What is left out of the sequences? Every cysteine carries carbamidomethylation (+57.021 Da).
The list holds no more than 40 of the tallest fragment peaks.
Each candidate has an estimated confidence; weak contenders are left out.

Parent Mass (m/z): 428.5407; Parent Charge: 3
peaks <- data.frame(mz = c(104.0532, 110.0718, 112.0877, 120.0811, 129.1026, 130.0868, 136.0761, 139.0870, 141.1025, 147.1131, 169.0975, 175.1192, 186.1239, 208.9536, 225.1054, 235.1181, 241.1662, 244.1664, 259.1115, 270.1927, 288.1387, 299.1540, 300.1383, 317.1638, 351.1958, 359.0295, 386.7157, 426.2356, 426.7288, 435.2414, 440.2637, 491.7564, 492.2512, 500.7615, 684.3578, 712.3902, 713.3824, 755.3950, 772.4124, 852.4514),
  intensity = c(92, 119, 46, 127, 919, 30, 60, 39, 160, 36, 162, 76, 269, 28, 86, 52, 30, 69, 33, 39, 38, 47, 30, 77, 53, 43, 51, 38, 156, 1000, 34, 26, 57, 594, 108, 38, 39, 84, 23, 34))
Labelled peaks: {"175.1192": "y1 +R", "186.1239": "b2 +GK", "317.1638": "b3 +M", "351.1958": "y6-H3PO4++", "772.4124": "y7-H3PO4", "386.7157": "y7-H3PO4++", "435.2414": "y8-H3PO4++", "500.7615": "y9-H3PO4++", "169.0975": "b2-NH3", "299.1540": "b3-H2O", "300.1383": "b3-NH3", "104.0532": "imm. M", "112.0877": "imm. R-NH3", "120.0811": "imm. F"}
Best hit: GKMPAGPRFS(+79.97)R
Confidence: near certain, 99%
Modifications: phosphorylation on S10
Error: -0.2 ppm
Observed mass: 1282.600 Da
Order not fixed by the main ion series: G1-K2, P4-S10

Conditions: The material is from Neurospora crassa. Sample conditions: strain: FGSC 2489; genotype: wild type; medium: Vogel's salts, pre-grown on 2% sucrose; treatment: no carbon; time: 1 hour; extract: IMAC phosphopeptide enrichment. Data were collected on Q Exactive.